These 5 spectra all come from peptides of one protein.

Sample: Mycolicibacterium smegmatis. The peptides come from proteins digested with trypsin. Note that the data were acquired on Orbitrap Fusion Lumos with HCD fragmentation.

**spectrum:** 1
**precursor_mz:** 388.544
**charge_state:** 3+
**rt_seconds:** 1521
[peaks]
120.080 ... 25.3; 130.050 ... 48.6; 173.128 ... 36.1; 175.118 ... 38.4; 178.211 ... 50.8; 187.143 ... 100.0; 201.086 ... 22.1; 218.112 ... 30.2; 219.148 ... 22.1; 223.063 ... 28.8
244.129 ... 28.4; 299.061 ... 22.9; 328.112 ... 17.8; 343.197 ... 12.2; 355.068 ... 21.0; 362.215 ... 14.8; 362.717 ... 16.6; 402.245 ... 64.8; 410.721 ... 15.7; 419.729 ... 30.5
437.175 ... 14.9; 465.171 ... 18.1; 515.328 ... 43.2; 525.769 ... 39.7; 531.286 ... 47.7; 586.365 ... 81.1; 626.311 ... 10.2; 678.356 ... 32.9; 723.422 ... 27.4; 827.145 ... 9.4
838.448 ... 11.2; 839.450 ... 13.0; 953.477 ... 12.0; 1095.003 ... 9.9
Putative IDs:
* LPDDHALLNR	0.99
Ion assignments: y1 (175.118); y3 (402.245); y4 (515.328); y5 (586.365); y6 (723.422); y6^2 (362.215); y7 (838.448); y7^2 (419.729); y8 (953.477); y9^2 (525.769); y7-H2O^2 (410.721); int(PDD) (328.112); int(PDDH) (465.171)

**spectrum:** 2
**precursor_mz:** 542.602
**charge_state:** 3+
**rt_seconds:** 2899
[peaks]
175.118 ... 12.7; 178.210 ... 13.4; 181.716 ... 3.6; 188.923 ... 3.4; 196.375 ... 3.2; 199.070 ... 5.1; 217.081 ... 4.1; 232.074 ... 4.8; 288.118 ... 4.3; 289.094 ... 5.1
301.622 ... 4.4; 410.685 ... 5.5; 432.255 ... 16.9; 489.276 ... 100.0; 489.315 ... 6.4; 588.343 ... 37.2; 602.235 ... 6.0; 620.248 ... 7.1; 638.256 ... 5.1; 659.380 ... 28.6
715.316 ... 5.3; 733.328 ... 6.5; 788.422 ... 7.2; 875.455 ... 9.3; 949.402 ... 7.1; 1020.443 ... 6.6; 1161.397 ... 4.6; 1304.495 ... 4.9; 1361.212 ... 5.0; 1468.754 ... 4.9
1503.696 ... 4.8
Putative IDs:
* AC[Carbamidomethyl]GFTTLSEAVGSAVR	0.99
Ion assignments: y1 (175.118); y4 (432.255); y5 (489.276); y6 (588.343); y7 (659.380); y8 (788.422); y9 (875.455); b2 (232.074); b3 (289.094); b6 (638.256); b6-H2O (620.248); b7-H2O (733.328); b9-H2O (949.402); b10-H2O (1020.443); int(SE-H2O) (199.070); int(SE) (217.081); int(SEA) (288.118)

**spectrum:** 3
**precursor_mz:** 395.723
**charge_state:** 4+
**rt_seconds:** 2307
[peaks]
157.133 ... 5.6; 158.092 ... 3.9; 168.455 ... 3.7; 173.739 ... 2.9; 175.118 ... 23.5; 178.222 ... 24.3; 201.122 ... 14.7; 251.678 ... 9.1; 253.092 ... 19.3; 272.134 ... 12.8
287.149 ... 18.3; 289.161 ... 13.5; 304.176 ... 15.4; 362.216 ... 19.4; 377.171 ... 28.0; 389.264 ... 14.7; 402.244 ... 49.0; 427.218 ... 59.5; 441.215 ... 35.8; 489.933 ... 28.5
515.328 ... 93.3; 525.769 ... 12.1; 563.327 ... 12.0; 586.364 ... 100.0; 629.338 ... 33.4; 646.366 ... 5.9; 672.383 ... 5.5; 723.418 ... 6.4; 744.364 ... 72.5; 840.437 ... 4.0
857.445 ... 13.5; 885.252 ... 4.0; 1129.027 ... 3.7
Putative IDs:
* LFRLPDDHALLNR	0.99
Ion assignments: y1 (175.118); y2 (289.161); y3 (402.244); y4 (515.328); y5 (586.364); y6 (723.418); y6^2 (362.216); y9^2 (525.769); b7 (857.445); y1-NH3 (158.092); y2-NH3 (272.134); a3 (389.264); int(DH) (253.092); int(FR) (304.176)

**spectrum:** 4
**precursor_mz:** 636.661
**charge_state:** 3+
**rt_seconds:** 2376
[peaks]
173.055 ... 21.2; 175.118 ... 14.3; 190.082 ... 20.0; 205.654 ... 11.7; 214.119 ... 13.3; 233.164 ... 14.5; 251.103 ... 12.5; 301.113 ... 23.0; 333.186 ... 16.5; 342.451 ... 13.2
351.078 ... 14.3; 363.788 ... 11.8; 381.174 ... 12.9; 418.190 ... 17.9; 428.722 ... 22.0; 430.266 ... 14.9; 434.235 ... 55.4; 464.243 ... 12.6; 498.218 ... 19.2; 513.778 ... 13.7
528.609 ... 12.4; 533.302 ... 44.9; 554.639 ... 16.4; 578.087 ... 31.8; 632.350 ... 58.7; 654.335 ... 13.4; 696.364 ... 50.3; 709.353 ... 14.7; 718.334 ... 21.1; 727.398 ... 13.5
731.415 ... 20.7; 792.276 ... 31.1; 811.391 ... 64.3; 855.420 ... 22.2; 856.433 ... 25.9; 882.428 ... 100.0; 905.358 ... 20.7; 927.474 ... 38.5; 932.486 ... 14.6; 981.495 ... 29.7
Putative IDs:
* TKVTPAEEAVADYVTSAR	0.99
Ion assignments: y1 (175.118); y3 (333.186); y4 (434.235); y5 (533.302); y6 (696.364); y7 (811.391); y8 (882.428); y9 (981.495); b4 (430.266); b7 (727.398); b8 (856.433); b8^2 (428.722); b9 (927.474); b9^2 (464.243); b10^2 (513.778); int(PAEEA) (498.218)

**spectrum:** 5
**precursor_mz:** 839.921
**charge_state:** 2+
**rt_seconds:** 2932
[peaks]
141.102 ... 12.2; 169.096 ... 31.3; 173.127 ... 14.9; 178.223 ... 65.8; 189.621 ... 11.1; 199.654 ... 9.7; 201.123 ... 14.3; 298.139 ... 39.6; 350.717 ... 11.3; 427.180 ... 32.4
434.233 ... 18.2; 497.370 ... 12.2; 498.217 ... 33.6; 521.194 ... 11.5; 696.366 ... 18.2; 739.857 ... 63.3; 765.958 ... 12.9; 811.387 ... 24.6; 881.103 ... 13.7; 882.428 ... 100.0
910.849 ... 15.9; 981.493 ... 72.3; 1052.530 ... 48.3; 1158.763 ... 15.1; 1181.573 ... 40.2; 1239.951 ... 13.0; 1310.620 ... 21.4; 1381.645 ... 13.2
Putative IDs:
* VTPAEEAVADYVTSAR	0.99
Ion assignments: y4 (434.233); y6 (696.366); y7 (811.387); y8 (882.428); y9 (981.493); y10 (1052.530); y11 (1181.573); y12 (1310.620); y13 (1381.645); y14^2 (739.857); b2 (201.123); a2 (173.127); int(PA-CO) (141.102); int(PA) (169.096); int(PAE) (298.139); int(PAEE) (427.180); int(PAEEA) (498.217)

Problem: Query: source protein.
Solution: Dihydroorotate dehydrogenase (quinone) (pyrD, A0QZY9).

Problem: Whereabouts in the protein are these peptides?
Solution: LFRLPDDHALLNR (105-117), LPDDHALLNR (108-117), TKVTPAEEAVADYVTSAR (148-165), VTPAEEAVADYVTSAR (150-165), ACGFTTLSEAVGSAVR (339-354).

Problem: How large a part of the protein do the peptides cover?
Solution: The coverage comes to 47 of 354 residues, or 13%.